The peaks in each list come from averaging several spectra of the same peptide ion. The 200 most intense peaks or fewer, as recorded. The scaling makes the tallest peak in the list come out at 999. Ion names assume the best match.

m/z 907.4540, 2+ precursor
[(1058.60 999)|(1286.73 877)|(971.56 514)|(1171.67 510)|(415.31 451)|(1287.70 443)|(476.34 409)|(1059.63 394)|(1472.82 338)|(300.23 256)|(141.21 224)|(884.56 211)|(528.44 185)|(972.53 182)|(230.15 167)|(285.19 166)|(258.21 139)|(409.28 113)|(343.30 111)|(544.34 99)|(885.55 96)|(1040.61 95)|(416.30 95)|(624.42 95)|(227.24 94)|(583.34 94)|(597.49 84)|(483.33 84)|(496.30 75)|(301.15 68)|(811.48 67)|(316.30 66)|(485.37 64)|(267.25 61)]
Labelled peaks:
- y(9), 1058.60
- y(11), 1286.73
- y(8), 971.56
- y(10), 1171.67
- y(11) iso1, 1287.70
- y(4), 476.34
- y(9) iso1, 1059.63
- y(12), 1472.82
- y(7), 884.56
- b(4), 528.44
- y(8) iso1, 972.53
- y(2)-H2O, 258.21
- y(7) iso1, 885.55
- y(9)-H2O, 1040.61
Matches:
- VELWDLSSNFFLSEK [very strong]
Formula: C85H124N18O26; Calculated mass: 1812.8934 Da; Order not fixed by the main ion series: V1-L3, N9-F11, L12-K15

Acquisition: The sample was sourced from Zea mays. Fragmentation method: HCD. Expect fragment mass errors of up to 0.5 m/z.